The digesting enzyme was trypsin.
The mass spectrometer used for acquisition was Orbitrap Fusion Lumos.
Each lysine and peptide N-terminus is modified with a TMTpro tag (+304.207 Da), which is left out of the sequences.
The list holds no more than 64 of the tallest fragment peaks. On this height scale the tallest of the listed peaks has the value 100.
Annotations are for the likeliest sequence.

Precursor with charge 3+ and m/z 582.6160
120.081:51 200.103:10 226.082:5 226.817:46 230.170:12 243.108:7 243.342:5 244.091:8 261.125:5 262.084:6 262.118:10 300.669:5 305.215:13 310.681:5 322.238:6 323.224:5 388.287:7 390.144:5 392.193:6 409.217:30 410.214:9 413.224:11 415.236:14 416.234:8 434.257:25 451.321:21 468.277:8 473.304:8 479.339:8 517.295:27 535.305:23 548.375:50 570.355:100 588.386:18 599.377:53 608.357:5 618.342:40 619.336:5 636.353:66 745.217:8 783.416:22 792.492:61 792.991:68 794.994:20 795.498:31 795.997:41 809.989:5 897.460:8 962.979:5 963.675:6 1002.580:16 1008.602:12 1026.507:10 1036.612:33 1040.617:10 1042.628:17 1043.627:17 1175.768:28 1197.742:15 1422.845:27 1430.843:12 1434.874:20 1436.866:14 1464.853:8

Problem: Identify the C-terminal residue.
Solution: Alanine, symbol A.

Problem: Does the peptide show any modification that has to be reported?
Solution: Yes, it bears oxidation on M8.

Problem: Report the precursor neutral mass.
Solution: The value is 1744.826 Da, the product of (m/z − 1.00728) and 3.

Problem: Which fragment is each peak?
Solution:
mz,ion
434.26,b1
535.31,b2
636.35,b3
783.42,b4
897.46,b5
1026.51,b6
200.10,y2-H2O
517.30,b2-H2O
618.34,b3-H2O
608.36,a3
390.14,internal M[Oxidation]NQ
120.08,imm(F)
305.22,tag ion

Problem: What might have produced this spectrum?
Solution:
- ETTFNELM[Oxidation]NQQA (confidence 0.99)

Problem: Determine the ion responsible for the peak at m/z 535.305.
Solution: The peak at m/z 535.305 belongs to b2, i.e. the first 2 residues (ET), charge 1+.

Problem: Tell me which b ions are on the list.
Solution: b1, b2, b3, b4, b5 and b6.